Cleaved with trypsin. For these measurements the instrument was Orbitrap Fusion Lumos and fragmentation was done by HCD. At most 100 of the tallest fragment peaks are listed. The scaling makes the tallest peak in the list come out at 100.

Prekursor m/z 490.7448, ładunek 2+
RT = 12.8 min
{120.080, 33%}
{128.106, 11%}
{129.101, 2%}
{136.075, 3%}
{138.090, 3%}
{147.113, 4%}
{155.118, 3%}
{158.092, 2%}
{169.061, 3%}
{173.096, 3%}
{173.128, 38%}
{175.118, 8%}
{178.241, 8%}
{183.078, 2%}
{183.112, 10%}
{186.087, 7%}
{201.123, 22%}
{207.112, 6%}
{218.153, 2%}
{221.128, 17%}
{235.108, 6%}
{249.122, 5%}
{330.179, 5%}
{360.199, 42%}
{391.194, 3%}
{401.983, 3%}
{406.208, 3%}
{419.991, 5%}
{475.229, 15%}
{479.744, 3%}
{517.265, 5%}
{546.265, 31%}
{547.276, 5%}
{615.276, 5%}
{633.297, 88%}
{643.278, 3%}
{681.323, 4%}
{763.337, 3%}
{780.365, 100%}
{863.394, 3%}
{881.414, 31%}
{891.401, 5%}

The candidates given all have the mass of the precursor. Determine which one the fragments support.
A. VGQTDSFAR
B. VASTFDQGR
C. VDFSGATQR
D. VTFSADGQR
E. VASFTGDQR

Candidate D: VTFSADGQR. Matched b and y ions stand at 2 for A, 4 for B, 2 for C, 8 for D and 3 for E.

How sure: 0.99
Annotation: 780.365: y7 | 633.297: y6 | 360.199: y3 | 173.128: a2 | 120.080: immonium F | 881.414: y8 | 546.265: y5 | 201.123: b2 | 221.128: internal-TF-CO | 475.229: y4 | 183.112: b2-H2O | 175.118: y1 | 186.087: internal-GQ | 235.108: internal-FS | 207.112: internal-FS-CO | 249.122: internal-TF | 330.179: b3-H2O | 863.394: y8-H2O | 763.337: y7-NH3 | 158.092: y1-NH3